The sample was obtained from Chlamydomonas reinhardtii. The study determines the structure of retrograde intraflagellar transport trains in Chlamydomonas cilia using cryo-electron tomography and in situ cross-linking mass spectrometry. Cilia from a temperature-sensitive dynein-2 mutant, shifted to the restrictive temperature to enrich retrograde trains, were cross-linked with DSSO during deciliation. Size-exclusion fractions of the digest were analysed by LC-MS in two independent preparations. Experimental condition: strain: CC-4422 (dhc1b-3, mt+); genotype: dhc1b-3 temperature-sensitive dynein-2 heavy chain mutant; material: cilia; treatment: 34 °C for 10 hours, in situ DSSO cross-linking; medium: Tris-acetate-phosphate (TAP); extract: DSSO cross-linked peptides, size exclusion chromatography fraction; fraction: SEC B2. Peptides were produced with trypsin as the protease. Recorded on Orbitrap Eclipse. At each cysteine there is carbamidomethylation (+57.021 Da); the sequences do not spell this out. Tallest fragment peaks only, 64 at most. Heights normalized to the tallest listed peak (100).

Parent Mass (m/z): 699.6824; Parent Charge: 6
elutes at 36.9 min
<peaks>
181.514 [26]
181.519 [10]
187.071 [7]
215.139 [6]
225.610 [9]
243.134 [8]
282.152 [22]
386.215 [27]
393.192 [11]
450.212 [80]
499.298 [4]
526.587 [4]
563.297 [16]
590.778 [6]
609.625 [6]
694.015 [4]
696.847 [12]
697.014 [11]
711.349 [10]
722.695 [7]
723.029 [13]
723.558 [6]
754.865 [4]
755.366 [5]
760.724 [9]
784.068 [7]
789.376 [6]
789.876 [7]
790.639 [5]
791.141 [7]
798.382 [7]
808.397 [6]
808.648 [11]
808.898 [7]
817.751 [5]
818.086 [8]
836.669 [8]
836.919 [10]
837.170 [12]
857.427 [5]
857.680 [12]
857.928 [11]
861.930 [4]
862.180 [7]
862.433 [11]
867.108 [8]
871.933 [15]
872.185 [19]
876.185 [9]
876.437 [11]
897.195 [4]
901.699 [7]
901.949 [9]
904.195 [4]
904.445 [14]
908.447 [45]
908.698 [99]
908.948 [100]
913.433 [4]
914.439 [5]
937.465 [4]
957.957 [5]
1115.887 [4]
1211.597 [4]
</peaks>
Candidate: LEELDKEHGELQSSFTALSAAHQSLSAAHAALTGELGAM[Oxidation]R
ID confidence: fairly high, 90%
Next best: none close
Elemental formula: C178H286N52O63S
Calculated monoisotopic mass: 4192.0495 Da
Error: +0.3 ppm
Source protein: Uncharacterized protein (CHLRE_12g483800v5, A0A2K3D1M4)
Protein positions: 779-818
Species: Chlamydomonas reinhardtii
Measured neutral mass: 4192.051 Da
Residues the ladder does not order: L1-E2, E3-E7, H8-E10, L11-Q12, S19-E35, A38-R40
Peak identities: 393.19 = y3 +AM[Oxidation]R, 450.21 = y4 +G, 225.61 = y4^2, 563.30 = y5 +L, 282.15 = y5^2, 722.70 = y22^3, 784.07 = y24^3 +AL, 817.75 = y25^3 +T, 243.13 = b2 +LE, 857.43 = b7, 590.78 = b10^2 +HGE, 711.35 = b12^2 +LQ, 754.87 = b13^2 +S, 798.38 = b14^2 +S, 957.96 = b17^2 +FTA, 386.22 = y4-CH4SO, 499.30 = y5-CH4SO, 789.38 = b14-H2O^2, 913.43 = b16-H2O^2, 215.14 = a2, 696.85 = parent-NH3^6, 697.01 = parent-NH3^6 13C, 723.03 = y22^3 13C, 755.37 = b13^2 13C, 789.88 = b14-H2O^2 13C, 818.09 = y25^3 13C